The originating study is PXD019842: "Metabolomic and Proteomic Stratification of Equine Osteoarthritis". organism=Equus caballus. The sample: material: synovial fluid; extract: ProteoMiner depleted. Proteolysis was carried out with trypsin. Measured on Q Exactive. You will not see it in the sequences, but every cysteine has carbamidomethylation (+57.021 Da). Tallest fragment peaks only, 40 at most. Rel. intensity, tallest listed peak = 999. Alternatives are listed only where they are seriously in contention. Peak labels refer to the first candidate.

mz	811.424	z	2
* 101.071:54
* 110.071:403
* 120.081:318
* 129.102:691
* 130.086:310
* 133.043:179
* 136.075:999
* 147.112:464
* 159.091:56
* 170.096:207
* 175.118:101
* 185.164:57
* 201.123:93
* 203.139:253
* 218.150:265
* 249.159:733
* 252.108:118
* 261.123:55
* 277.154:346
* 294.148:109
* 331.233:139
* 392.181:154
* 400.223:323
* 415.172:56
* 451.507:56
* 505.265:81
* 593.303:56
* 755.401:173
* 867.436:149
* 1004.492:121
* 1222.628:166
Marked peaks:
147.112 → y1 +K
218.150 → y2 +A
331.233 → y3 +L
867.436 → y7
1004.492 → y8 +H
277.154 → b2 +LY
505.265 → b4 +LD
755.401 → b6 +IH
129.102 → y1-H2O
130.086 → y1-NH3
201.123 → y2-NH3
249.159 → a2
252.108 → int(HN)
392.181 → int(YLD)
415.172 → int(HNY)
110.071 → H immonium
133.043 → C(cam) immonium
136.075 → Y immonium
Possible peptides:
- LYLDIHNYCVLAK, probability 0.98
Calculated mass: 1620.8334 Da
Matched intensity: 75%
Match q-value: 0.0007
Precursor neutral mass: 1620.833 Da
Order not fixed by the main ion series: L1-Y2, L3-D4, N7-V10